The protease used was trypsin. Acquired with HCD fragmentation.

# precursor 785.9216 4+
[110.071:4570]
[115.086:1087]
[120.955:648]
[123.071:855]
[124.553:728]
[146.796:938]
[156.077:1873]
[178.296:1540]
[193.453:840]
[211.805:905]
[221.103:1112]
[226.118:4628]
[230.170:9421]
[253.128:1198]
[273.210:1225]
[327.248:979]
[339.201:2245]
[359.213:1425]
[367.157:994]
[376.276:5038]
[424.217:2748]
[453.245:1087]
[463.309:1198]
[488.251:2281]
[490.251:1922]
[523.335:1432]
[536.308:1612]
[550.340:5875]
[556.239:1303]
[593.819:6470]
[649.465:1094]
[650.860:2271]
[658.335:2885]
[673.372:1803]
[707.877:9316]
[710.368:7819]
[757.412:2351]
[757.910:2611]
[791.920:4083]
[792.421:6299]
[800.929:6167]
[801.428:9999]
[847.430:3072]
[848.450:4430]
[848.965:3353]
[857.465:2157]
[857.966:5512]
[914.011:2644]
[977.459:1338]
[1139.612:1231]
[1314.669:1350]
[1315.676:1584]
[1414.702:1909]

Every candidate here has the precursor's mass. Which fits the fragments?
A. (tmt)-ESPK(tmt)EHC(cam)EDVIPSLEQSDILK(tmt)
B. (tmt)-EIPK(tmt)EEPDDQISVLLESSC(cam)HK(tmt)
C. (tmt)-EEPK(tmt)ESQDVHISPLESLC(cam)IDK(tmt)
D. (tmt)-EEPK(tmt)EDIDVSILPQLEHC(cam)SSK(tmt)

Which one? D, (tmt)-EEPK(tmt)EDIDVSILPQLEHC(cam)SSK(tmt). Matched fragment ions of the b and y series: 2 for A, 6 for B, 4 for C and 16 for D.

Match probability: 99%
Assignments: b10(2+)+i = 801.428, intact tag = 230.170, b8(2+) = 707.877, y4 = 710.368, b6(2+) = 593.819, b10-NH3(2+) = 792.421, b10(2+) = 800.929, y3 = 550.340, y1 = 376.276, PQ internal = 226.118, immonium H = 110.071, b10-H2O(2+) = 791.920, b11-NH3(2+) = 848.965, y5 = 847.430, y5(2+) = 424.217, b12(2+) = 914.011, b9(2+)+i = 757.910, b9(2+) = 757.412, b2 = 488.251, LPQ internal = 339.201, b11(2+) = 857.465, b5(2+) = 536.308, y9+i = 1315.676, b1 = 359.213, y9 = 1314.669, y2 = 463.309